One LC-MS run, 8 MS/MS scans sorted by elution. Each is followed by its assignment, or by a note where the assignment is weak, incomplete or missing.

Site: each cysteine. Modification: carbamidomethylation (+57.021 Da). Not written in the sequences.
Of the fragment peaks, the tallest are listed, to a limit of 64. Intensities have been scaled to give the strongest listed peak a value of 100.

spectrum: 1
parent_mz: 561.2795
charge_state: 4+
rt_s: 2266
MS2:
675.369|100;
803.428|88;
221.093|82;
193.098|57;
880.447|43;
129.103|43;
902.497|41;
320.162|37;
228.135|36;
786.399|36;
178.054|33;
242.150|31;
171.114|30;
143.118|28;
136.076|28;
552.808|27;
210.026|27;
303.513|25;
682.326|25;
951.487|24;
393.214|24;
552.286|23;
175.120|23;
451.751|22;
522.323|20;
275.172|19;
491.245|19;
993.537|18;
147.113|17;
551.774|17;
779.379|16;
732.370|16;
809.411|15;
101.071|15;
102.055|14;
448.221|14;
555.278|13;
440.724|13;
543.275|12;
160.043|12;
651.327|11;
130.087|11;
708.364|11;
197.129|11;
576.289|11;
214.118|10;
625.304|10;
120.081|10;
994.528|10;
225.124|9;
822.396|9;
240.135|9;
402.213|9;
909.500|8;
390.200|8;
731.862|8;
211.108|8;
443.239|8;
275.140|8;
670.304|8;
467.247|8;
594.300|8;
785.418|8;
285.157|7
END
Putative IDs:
1) AGHAASVGQVNAEQVHYLM(+15.99)SR selected as M+1 - probable, 85%
Modifications: oxidation on M19
Labelled peaks:
175.120 y(1)
822.396 y(6)
625.304 y(10)^2+
682.326 y(11)^2+
731.862 y(12)^2+
594.300 b(7)
651.327 b(8)
779.379 b(9)
390.200 b(9)^2+
576.289 b(7)-H2O
101.071 a(2)
102.055 E immonium
136.076 Y immonium
732.370 y(12)^2+ isotope

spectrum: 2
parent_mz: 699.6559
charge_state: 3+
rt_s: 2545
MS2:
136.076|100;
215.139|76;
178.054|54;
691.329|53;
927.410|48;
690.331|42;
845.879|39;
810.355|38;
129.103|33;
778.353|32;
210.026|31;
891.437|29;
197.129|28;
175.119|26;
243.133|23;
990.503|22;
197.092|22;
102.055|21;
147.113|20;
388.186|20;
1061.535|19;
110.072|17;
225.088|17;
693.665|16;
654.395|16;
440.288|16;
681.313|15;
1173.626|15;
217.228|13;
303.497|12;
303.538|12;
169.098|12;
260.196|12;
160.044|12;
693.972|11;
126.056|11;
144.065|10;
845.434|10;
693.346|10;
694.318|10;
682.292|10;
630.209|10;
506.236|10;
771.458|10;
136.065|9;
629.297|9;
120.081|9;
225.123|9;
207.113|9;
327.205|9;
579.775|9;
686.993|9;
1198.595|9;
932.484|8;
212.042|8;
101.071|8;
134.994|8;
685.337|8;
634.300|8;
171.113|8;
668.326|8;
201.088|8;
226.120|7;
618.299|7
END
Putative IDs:
1) EIYACCTHAVLSGQAMER selected as M+1 - secure, 99%
Modifications: only the fixed ones
Labelled peaks:
175.119 y(1)
506.236 y(4)
634.300 y(5)
778.353 y(7)
891.437 y(8)
990.503 y(9)
1061.535 y(10)
1198.595 y(11)
810.355 y(14)^2+
845.879 y(15)^2+
927.410 y(16)^2+
243.133 b(2)
225.123 b(2)-H2O
388.186 b(3)-H2O
694.318 b(12)-H2O^2+
102.055 a(1)
215.139 a(2)
171.113 internal-AV
101.071 Q immonium
110.072 H immonium
136.076 Y immonium

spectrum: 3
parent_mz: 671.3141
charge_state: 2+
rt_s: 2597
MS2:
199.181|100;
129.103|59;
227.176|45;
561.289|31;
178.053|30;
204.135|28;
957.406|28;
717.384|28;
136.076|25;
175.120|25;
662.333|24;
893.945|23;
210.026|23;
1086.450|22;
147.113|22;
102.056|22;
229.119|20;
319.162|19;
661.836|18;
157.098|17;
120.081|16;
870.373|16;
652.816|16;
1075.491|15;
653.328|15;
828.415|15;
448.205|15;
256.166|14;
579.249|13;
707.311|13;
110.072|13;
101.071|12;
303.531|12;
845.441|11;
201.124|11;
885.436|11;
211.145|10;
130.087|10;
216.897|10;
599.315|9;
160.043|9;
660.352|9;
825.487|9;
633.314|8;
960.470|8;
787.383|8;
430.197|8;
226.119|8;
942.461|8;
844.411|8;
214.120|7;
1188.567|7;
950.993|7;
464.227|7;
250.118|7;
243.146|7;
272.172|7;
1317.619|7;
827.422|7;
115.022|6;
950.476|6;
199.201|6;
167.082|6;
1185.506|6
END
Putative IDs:
1) GVVESYQDAW(+31.99)R - probable, 90%
Modifications: dioxidation on W10
Labelled peaks:
175.120 y(1)
464.227 y(3)
579.249 y(4)
707.311 y(5)
870.373 y(6)
957.406 y(7)
1086.450 y(8)
1185.506 y(9)
157.098 b(2)
256.166 b(3)
129.103 a(2)
101.071 Q immonium
102.056 E immonium
136.076 Y immonium

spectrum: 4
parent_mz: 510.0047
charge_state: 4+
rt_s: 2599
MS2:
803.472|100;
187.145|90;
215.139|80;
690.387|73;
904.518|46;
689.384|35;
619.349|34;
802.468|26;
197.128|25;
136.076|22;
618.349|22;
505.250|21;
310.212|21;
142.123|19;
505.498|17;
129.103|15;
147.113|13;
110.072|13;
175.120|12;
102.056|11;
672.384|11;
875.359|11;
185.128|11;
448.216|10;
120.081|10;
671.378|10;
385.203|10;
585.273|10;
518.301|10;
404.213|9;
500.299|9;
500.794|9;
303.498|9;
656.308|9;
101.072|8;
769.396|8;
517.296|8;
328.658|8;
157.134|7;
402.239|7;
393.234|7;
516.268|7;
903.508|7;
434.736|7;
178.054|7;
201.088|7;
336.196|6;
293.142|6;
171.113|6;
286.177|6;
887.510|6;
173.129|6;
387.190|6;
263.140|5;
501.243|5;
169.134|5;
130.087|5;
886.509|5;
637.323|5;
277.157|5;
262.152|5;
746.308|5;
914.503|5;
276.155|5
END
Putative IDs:
1) QGYREEEIYVLAHGESR selected as M+1 - secure, 98%
Modifications: none
Labelled peaks:
175.120 y(1)
262.152 y(2)
448.216 y(4)
585.273 y(5)
293.142 y(5)^2+
656.308 y(6)
328.658 y(6)^2+
769.396 y(7)
385.203 y(7)^2+
434.736 y(8)^2+
516.268 y(9)^2+
637.323 y(11)^2+
505.250 b(4)
746.308 b(6)-NH3
875.359 b(7)-NH3
101.072 a(1)
505.498 prec-NH3^4+
102.056 E immonium
110.072 H immonium
136.076 Y immonium

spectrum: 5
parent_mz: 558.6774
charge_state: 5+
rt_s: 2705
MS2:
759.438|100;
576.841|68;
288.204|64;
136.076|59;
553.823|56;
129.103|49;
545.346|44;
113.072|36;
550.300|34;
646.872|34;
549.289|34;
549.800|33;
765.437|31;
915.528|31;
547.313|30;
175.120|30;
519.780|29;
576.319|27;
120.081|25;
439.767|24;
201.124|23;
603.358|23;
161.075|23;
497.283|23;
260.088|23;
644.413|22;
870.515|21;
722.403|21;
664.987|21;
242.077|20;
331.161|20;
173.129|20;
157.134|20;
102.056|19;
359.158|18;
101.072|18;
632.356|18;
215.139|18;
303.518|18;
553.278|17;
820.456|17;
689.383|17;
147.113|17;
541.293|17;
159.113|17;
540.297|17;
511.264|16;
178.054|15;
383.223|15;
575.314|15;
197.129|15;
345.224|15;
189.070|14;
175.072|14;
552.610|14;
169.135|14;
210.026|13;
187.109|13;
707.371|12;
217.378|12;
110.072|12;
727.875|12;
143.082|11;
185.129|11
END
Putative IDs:
1) GMM(+15.99)TTIHSYTNDQSVLDLPHKDLR selected as M+1 - favoured, 75%
2) GM(+15.99)MTTIHSYTNDQSVLDLPHKDLR selected as M+1 - outside chance, 5%
These differ only in where the modification sits.
Labelled peaks for the first candidate:
175.120 y(1)
288.204 y(2)
765.437 y(6)
383.223 y(6)^2+
439.767 y(7)^2+
497.283 y(8)^2+
553.823 y(9)^2+
603.358 y(10)^2+
646.872 y(11)^2+
189.070 b(2)
161.075 a(2)
101.072 Q immonium
110.072 H immonium
136.076 Y immonium

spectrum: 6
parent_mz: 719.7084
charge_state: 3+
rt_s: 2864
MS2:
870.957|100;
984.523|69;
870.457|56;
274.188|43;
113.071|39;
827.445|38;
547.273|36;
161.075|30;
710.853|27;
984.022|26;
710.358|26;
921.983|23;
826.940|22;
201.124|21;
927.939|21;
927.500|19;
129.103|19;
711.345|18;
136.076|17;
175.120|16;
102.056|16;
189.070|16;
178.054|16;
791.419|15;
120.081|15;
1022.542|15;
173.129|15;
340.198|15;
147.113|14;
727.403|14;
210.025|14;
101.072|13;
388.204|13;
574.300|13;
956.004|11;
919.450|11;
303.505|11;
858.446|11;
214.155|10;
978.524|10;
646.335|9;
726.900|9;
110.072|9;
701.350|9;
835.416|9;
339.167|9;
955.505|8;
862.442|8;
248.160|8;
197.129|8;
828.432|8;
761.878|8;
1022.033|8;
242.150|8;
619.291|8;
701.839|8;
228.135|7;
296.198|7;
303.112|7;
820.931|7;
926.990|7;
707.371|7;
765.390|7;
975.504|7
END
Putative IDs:
1) GMGGLSAEERPVIGQVANDVR selected as M+2 - secure, 99%
Modifications: none
Labelled peaks:
175.120 y(1)
274.188 y(2)
574.300 y(5)
858.446 y(8)
726.900 y(13)^2+
870.457 y(16)^2+
926.990 y(17)^2+
955.505 y(18)^2+
984.022 y(19)^2+
189.070 b(2)
303.112 b(4)
791.419 b(16)^2+
826.940 b(17)^2+
975.504 y(19)-NH3^2+
161.075 a(2)
228.135 internal-GGL
101.072 Q immonium
102.056 E immonium
727.403 y(13)^2+ isotope
827.445 b(17)^2+ isotope
870.957 y(16)^2+ isotope
927.500 y(17)^2+ isotope
956.004 y(18)^2+ isotope
984.523 y(19)^2+ isotope

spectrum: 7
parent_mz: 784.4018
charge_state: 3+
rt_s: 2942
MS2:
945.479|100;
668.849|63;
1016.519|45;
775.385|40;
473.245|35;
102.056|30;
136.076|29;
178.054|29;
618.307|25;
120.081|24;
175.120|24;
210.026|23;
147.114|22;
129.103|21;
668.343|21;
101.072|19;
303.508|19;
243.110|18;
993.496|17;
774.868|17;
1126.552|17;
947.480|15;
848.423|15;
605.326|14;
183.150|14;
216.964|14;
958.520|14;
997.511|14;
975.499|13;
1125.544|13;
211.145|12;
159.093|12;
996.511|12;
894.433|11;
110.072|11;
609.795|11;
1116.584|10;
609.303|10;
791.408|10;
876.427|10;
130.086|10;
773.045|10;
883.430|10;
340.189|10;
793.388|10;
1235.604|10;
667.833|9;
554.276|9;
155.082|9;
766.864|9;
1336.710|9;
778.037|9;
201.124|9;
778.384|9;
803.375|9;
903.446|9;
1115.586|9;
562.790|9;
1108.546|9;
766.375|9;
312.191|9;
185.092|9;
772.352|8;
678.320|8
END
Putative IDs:
1) EVGEHQITVNQVAPGWTISER selected as M+1 - secure, 99%
Modifications: none
Labelled peaks:
175.120 y(1)
605.326 y(5)
791.408 y(6)
848.423 y(7)
945.479 y(8)
473.245 y(8)^2+
1016.519 y(9)
1115.586 y(10)
793.388 b(7)
894.433 b(8)
993.496 b(9)
554.276 b(10)^2+
1235.604 b(11)
618.307 b(11)^2+
667.833 b(12)^2+
775.385 b(7)-H2O
876.427 b(8)-H2O
975.499 b(9)-H2O
609.303 b(11)-H2O^2+
609.795 b(11)-NH3^2+
102.056 a(1)
201.124 a(2)
778.384 prec-NH3^3+
155.082 internal-PG
243.110 internal-NQ
101.072 Q immonium
110.072 H immonium
159.093 W immonium
1116.584 y(10) isotope

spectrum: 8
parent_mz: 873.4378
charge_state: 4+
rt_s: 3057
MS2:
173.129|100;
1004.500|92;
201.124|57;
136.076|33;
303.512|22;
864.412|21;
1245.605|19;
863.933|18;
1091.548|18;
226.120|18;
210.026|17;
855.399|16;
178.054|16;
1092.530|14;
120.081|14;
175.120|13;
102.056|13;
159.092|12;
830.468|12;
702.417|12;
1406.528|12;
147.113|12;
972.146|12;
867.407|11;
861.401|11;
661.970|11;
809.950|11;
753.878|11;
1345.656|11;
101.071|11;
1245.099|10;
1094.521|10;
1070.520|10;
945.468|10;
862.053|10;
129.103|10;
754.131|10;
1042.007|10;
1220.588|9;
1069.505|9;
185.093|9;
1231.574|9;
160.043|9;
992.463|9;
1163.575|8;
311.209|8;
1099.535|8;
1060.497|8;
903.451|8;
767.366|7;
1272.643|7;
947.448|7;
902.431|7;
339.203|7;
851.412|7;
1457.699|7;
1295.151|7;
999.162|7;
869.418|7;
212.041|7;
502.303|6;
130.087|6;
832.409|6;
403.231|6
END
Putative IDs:
1) TVYDPPQTVYEDYYHPQHVEVVQTVEVVR selected as M+1 - probable, 90%
Modifications: none
Labelled peaks:
175.120 y(1)
502.303 y(4)
702.417 y(6)
830.468 y(7)
809.950 y(14)^2+
1163.575 y(19)^2+
1245.099 y(20)^2+
1457.699 y(24)^2+
972.146 y(24)^3+
1004.500 y(25)^3+
201.124 b(2)
902.431 b(8)
1231.574 b(20)^2+
173.129 a(2)
226.120 internal-PQ
101.071 Q immonium
102.056 E immonium
136.076 Y immonium
1245.605 y(20)^2+ isotope

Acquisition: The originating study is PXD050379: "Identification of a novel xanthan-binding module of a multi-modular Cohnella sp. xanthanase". Organism of origin: Cohnella sp. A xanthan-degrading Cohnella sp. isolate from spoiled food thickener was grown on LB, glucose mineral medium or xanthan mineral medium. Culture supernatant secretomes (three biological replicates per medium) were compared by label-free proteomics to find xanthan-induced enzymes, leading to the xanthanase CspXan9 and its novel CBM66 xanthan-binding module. Sample details: strain: 56 VKM B-36720; genome: JAZDQE000000000; material: culture supernatant (secretome); extract: in-gel tryptic digest. Proteins were subjected to digestion with trypsin. The mass spectrometer used was Q Exactive HF, with HCD as the fragmentation method.